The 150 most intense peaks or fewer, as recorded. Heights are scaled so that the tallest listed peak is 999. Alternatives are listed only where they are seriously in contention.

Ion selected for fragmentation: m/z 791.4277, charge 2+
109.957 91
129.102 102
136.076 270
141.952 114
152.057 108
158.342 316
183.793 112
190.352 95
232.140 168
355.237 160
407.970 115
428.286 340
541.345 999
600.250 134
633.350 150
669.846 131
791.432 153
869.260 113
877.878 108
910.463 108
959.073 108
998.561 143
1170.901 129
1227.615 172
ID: LLQEEEEGLPLVGR - low, 60% or another sequence or form - low, 40%
Neutral mass: 1580.841 Da
Peak identities: {"232.14": "y2", "541.35": "y5", "1227.62": "y11", "355.24": "b3", "791.43": "precursor++"}

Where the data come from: organism=Escherichia coli. Protease used: trypsin. These spectra were measured on Q Exactive Plus. Multiply charged fragments may be listed at their singly charged m/z, since the data were charge-deconvoluted.